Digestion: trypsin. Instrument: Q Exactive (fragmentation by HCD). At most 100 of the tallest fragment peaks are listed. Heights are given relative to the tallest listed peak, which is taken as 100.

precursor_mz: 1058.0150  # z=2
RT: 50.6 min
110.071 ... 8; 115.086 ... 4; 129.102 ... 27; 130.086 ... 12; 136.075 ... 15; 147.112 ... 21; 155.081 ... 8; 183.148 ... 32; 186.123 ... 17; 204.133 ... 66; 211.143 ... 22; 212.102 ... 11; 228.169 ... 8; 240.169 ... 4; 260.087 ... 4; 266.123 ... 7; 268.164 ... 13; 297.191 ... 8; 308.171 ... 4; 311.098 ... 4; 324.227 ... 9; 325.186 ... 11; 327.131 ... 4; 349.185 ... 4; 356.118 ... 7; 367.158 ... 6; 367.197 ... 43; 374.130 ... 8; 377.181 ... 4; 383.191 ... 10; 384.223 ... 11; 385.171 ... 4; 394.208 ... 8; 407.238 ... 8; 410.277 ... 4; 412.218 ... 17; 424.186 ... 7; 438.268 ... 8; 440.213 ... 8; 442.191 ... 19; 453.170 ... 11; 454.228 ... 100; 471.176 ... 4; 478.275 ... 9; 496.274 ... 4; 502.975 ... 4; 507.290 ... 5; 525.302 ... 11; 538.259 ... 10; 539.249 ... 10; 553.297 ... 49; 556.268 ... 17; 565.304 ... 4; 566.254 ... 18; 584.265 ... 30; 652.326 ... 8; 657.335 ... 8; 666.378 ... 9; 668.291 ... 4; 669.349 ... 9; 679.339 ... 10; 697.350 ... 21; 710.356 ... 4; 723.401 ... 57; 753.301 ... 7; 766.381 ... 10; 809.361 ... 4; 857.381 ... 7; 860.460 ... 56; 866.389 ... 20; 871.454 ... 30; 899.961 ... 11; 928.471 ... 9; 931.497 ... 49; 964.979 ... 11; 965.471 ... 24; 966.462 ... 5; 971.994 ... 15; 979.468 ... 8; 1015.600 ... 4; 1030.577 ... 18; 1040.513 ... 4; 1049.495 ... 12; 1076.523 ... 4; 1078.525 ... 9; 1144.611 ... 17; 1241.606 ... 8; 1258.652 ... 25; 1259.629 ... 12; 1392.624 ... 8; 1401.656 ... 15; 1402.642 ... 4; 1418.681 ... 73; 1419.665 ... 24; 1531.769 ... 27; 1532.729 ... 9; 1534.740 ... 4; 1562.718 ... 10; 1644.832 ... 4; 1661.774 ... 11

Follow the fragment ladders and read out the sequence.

Precursor m/z 1058.0150 at 2+ works out to 2114.015 Da neutral mass.

y series read C-terminus first; origin at water plus a proton (19.018):
y1 147.112: +128.094 = K
y2 204.133: +57.021 = G
y3 367.197: +163.064 = Y
y4 454.228: +87.031 = S
y5 553.297: +99.069 = V
y6 666.378: +113.081 = L/I
y7 723.401: +57.023 = G
y8 860.460: +137.059 = H
y9 931.497: +71.037 = A
y11 1144.611: +213.114 = a gap that may be G + R, or N + V (this step gives no order)
y12 1258.652: +114.041 = N
y13 1418.681: +160.029 = C(+57.02)
y14 1531.769: +113.088 = L/I
MH+ - last y ion: 583.25 = residues not identified by this step

The b ladder begins at 1.007 (a proton) and is read from the N-terminus:
b? 260.087: +259.080 = a gap that may be C(+57.02) + V, or M + Q (this step gives no order)
b? 374.130: +114.043 = a mass that would fit N, or G + G
b? 584.265: +210.135 = a gap that may be L/I + P (this step gives no order)
b? 697.350: +113.085 = L/I
b? 857.381: +160.031 = C(+57.02)
b? 1392.624: +535.243 = residues not identified by this step

These steps get as far as {259.080}{114.043}{210.135}LC[+57.0215]N{213.114}AHGLVSYGK, leaving the gaps open. L stands for leucine or isoleucine, which have the same mass.

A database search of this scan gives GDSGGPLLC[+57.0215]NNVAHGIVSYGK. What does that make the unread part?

259.080 Da is GDS, whose residues add up to 259.080.
114.043 Da is GG, whose residues add up to 114.043.
210.135 Da is PL, whose residues add up to 210.137.
213.114 Da is NV, whose residues add up to 213.111.
Its calculated mass is 2114.021 Da, and the precursor gives 2114.015.

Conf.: 99%
Annotated peaks: y4 (454.228) | y13 (1418.681) | y2 (204.133) | y7 (723.401) | y8 (860.460) | y9 (931.497) | y5 (553.297) | y3 (367.197) | internal PL-CO (183.148) | y16²⁺ (871.454) | b7 (584.265) | y14 (1531.769) | y1-H2O (129.102) | y12 (1258.652) | internal PL (211.143) | b8 (697.350) | y1 (147.112) | b7-H2O (566.254) | y2-H2O (186.123) | y11 (1144.611) | a7 (556.268) | y13-NH3 (1401.656) | immonium Y (136.075) | y19²⁺ (971.994) | internal GPL (268.164) | parent-NH3²⁺ (1049.495) | y1-NH3 (130.086) | b6-H2O (453.170) | y17²⁺ (899.961) | internal GGPL (325.186) | internal GGP (212.102) | y14²⁺ (766.381) | b8-H2O (679.339) | internal PLL (324.227) | y6 (666.378) | y18²⁺ (928.471) | b5 (374.130) | internal GP (155.081) | internal HGIV (407.238) | b14 (1392.624) | immonium H (110.071) | b5-H2O (356.118) | b9 (857.381) | internal AHG (266.123) | internal VAH (308.171) | b3 (260.087) | y3-H2O (349.185)